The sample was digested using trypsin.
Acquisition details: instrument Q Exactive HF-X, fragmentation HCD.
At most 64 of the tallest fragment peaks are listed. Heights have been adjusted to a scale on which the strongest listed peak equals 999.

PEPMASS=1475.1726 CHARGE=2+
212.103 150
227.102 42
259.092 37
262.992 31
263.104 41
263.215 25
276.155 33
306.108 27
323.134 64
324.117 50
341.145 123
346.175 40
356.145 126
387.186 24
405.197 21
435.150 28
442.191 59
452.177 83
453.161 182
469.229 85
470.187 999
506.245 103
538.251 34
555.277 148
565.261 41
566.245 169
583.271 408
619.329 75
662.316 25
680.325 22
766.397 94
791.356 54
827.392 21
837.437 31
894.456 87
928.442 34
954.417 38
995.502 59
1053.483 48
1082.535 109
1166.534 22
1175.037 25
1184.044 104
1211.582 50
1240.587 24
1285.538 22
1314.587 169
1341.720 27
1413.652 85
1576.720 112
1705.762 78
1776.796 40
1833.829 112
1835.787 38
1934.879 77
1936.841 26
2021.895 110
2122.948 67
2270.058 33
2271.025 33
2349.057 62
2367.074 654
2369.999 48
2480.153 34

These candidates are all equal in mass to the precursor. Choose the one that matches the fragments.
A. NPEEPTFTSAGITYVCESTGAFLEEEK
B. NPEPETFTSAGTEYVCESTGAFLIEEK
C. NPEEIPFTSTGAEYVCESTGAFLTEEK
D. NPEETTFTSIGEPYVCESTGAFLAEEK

Candidate C, NPEEIPFTSTGAEYVCESTGAFLTEEK. Per candidate, the matched b and y ions number 8 for A, 4 for B, 30 for C and 7 for D.

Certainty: 99%
Peak identities:
mz,ion
212.103,b2+
227.102,internal PE
259.092,internal EE
276.155,y2+
323.134,b3-H2O+
324.117,b3-NH3+
341.145,b3+
346.175,internal PFT
356.145,internal PEE
387.186,y3-H2O+
405.197,y3+
442.191,a4+
452.177,b4-H2O+
453.161,b4-NH3+
469.229,internal PEEI
470.187,b4+
506.245,y4+
555.277,a5+
565.261,b5-H2O+
566.245,b5-NH3+
583.271,b5+
619.329,y5+
662.316,b6-H2O+
680.325,b6+
766.397,y6+
827.392,b7+
837.437,y7+
894.456,y8+
928.442,b8+
995.502,y9+
1082.535,y10+
1175.037,y22-H2O++
1184.044,y22++
1211.582,y11+
1240.587,y23++
1314.587,y12+
1413.652,y13+
1576.720,y14+
1705.762,y15+
1776.796,y16+
1833.829,y17+
1934.879,y18+
1936.841,b18-H2O+
2021.895,y19+
2122.948,y20+
2349.057,y22-H2O+
2367.074,y22+
2480.153,y23+